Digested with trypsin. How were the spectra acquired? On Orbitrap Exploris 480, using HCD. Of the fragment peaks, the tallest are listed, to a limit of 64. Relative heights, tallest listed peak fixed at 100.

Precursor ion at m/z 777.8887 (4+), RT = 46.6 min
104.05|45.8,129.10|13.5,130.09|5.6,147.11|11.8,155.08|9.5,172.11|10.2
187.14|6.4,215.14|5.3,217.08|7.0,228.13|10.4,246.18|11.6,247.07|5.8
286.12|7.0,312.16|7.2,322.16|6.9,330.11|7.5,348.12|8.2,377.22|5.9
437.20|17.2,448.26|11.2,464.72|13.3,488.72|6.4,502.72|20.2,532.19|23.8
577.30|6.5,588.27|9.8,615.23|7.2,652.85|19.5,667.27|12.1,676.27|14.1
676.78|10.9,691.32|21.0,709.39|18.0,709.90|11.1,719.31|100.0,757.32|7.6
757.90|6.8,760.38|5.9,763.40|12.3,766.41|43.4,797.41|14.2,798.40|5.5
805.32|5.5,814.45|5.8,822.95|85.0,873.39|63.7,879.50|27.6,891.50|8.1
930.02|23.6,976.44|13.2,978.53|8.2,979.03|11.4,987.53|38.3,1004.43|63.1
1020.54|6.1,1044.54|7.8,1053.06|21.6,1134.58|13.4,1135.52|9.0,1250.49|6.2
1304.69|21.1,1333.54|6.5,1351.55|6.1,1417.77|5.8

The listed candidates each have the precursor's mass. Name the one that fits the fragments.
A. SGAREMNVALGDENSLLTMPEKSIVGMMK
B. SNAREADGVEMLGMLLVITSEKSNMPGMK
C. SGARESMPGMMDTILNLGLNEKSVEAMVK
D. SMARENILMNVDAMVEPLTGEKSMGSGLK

Answer: C
Count of matched b and y ions: 1 for A, 2 for B, 28 for C and 3 for D.

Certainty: 99%
Ions assigned:
  147.11 y1
  246.18 y2
  377.22 y3
  448.26 y4
  577.30 y5
  763.40 y7
  891.50 y8
  1020.54 y9
  1134.58 y10
  1304.69 y12
  652.85 y12++
  1417.77 y13
  709.39 y13++
  766.41 y14++
  822.95 y15++
  879.50 y16++
  930.02 y17++
  987.53 y18++
  1053.06 y19++
  797.41 y22+++
  588.27 b6
  719.31 b7
  873.39 b9
  437.20 b9++
  1004.43 b10
  502.72 b10++
  1250.49 b12
  1351.55 b13
  129.10 y1-H2O
  130.09 y1-NH3
  757.90 y14-NH3++
  814.45 y15-NH3++
  978.53 y18-H2O++
  979.03 y18-NH3++
  1044.54 y19-NH3++
  1333.54 b13-H2O
  667.27 b13-H2O++
  691.32 a7
  976.44 a10
  155.08 internal-PG
  187.14 internal-TI-CO
  215.14 internal-TI
  217.08 internal-ES
  228.13 internal-LN
  247.07 internal-MD
  286.12 internal-MPG
  330.11 internal-ESM-H2O
  348.12 internal-ESM
  532.19 internal-PGMMD
  104.05 immonium M